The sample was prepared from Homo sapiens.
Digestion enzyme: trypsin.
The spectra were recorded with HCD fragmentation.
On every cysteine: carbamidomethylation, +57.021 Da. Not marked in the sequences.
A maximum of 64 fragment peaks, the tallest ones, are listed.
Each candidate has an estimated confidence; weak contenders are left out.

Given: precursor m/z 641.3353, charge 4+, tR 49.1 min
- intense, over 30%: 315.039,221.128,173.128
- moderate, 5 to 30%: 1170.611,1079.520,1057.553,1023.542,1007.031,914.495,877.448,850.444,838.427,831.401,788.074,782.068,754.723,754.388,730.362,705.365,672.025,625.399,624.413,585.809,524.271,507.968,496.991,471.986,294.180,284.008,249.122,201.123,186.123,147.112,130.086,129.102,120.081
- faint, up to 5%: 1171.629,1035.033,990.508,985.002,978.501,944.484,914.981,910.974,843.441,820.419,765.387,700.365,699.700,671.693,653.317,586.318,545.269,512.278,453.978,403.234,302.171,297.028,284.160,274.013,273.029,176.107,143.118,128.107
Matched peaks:
173.128	a2
221.128	int. TF-CO
129.102	y1-H2O
294.180	y2
201.123	b2
838.427	y7
788.074	y22+++
120.081	immonium F
1023.542	y9
754.723	y21+++ iso1
705.365	y20+++
850.444	y15++
249.122	int. TF
524.271	y4
1057.553	y20++
147.112	y1
186.123	int. KG
1170.611	y10
585.809	y10++
1007.031	y19++
754.388	y21+++
672.025	y19+++ iso1
914.495	y16++
130.086	y1-NH3
978.501	y18++
302.171	b3
512.278	y9++
284.160	b3-H2O
765.387	y13++
653.317	y5
671.693	y19+++
820.419	y7-H2O
Sequence: SLTFTGGAKGLMDIFGKGKETEFK (prob. 99%)
Formula: C116H184N28O35S
Theoretical neutral mass: 2561.3200 Da
Mass error: -3.1 ppm
Explained intensity: 66%
Order taken from the database: S1-L2, G7-A8, G10-L11, M12-I14, G16-K17, G18-K19, T21-E22